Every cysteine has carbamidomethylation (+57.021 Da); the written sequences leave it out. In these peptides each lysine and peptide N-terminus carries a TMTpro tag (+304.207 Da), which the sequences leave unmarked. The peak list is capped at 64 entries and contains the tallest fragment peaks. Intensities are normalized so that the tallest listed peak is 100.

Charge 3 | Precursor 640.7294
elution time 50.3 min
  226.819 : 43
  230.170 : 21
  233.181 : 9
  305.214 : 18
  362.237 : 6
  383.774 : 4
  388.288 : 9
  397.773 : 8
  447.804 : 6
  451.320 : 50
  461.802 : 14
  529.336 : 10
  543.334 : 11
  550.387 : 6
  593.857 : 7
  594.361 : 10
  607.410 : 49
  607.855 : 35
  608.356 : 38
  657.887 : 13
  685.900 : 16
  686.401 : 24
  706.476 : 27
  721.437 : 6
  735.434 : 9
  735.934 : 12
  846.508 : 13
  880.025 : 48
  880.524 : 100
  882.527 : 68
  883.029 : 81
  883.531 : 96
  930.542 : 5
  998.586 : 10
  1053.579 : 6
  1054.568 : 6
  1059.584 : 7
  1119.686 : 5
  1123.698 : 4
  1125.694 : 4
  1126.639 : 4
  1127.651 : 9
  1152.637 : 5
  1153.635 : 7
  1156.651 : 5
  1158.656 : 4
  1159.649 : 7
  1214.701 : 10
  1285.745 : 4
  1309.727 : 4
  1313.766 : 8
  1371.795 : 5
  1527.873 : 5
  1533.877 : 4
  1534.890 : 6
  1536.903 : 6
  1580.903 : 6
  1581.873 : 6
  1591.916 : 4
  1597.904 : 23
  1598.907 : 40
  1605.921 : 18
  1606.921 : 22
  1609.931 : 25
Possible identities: {"GKQYEVGVK": "secure"}
Molecular formula: C69[13C]21H149N15[15N]6O23
Bonds covered: 8 of 8
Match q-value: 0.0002
Measured neutral mass: 1919.166 Da
Order taken from the database: none
What each peak is: 451.320 y1; 550.387 y2; 607.410 y3; 706.476 y4; 998.586 y6; 1126.639 y7; 362.237 b1; 397.773 b2^2; 461.802 b3^2; 543.334 b4^2; 1214.701 b5; 607.855 b5^2; 1313.766 b6; 685.900 b7^2; 735.434 b8^2; 305.214 cleaved tag; 608.356 b5^2 13C; 686.401 b7^2 13C; 735.934 b8^2 13C

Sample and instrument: Digestion of the proteins employed trypsin. Instrument: Orbitrap Fusion Lumos.